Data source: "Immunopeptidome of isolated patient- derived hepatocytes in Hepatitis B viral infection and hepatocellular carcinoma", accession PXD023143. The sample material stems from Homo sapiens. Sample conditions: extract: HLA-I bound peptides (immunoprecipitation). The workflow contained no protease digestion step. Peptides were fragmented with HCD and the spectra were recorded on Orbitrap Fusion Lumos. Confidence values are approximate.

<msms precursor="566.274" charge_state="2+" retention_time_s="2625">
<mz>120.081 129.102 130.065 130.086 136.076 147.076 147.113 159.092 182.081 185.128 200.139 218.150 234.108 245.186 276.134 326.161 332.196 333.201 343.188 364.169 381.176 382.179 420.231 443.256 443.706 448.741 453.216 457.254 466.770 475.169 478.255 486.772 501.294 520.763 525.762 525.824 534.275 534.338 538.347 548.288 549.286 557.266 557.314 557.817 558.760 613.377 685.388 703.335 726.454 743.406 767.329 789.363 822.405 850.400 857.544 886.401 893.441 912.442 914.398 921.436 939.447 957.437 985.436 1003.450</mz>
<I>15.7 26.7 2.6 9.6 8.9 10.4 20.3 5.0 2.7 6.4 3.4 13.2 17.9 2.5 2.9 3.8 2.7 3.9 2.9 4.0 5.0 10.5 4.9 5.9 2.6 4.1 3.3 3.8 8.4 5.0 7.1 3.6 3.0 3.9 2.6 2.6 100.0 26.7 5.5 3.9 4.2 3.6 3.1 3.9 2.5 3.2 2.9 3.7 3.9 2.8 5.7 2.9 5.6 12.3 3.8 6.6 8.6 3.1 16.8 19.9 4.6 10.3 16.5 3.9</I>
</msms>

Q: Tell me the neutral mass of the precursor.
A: 1130.533 Da, obtained as 2 × (m/z − 1.00728).

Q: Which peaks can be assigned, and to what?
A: 120.081: imm(F), 129.102: y1-H2O, 130.086: y1-NH3, 136.076: imm(Y), 147.113: y1, 159.092: imm(W), 200.139: y2-H2O, 218.150: y2, 276.134: int(GFA), 326.161: b2-NH3, 343.188: b2, 478.255: a3, 534.275: precursor-CH4SO^2, 557.266: precursor-H2O^2, 703.335: b6-CH4SO, 767.329: b6, 789.363: y7, 850.400: b7-CH4SO, 886.401: a7, 914.398: b7, 921.436: b8-CH4SO, 957.437: a8, 985.436: b8

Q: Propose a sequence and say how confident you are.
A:
1. WRYM[Oxidation]GGFAK	very high

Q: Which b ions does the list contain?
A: b2, b6, b7 and b8.

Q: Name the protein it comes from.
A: NADH dehydrogenase [ubiquinone] 1 beta subcomplex subunit 3 (NDUFB3, O43676), residues 51 to 59.